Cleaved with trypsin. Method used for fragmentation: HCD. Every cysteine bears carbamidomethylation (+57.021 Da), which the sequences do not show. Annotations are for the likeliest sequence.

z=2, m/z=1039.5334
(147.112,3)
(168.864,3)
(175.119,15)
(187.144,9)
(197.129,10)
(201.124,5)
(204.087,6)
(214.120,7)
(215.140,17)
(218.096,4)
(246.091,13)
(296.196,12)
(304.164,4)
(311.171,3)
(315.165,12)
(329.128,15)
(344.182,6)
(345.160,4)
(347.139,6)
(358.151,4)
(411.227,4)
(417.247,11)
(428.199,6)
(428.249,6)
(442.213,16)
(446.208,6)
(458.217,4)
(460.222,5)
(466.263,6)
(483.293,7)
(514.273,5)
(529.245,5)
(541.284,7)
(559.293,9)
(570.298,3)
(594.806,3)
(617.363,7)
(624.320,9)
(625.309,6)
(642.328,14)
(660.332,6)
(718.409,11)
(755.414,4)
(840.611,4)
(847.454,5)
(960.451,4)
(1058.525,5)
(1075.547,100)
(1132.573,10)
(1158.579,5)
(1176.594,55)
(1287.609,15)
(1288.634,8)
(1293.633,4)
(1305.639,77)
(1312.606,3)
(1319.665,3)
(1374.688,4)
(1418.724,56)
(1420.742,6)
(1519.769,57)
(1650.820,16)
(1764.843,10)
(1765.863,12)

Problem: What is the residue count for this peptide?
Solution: 18 amino acid residues.

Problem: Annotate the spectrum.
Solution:
y1+: 175.119
a2+: 187.144
b2-H2O+: 197.129
TV internal: 201.124
VN internal: 214.120
b2+: 215.140
NM-CO internal: 218.096
NM internal: 246.091
b3-H2O+: 296.196
y2+: 304.164
TVN internal: 315.165
NMT-H2O internal: 329.128
TIE internal: 344.182
VNM internal: 345.160
NMT internal: 347.139
b4-NH3+: 411.227
y3+: 417.247
b4+: 428.249
TVNM internal: 446.208
NMTI internal: 460.222
b5-H2O+: 541.284
b5+: 559.293
y5+: 617.363
b6-H2O+: 642.328
y6+: 718.409
b7-H2O+: 755.414
y7+: 847.454
y9-NH3+: 1058.525
y9+: 1075.547
y10-H2O+: 1158.579
y10+: 1176.594
y11+: 1305.639
y12+: 1418.724
y13+: 1519.769
y14+: 1650.820
y15+: 1764.843

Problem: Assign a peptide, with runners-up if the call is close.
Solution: LTVNMTIETPMETTVLER
Assignment confidence: 99%

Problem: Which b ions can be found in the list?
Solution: b2, b4 and b5.

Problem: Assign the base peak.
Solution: The identity of the m/z 1075.547 peak is y9+: the last 9 residues (PMETTVLER), charge 1+.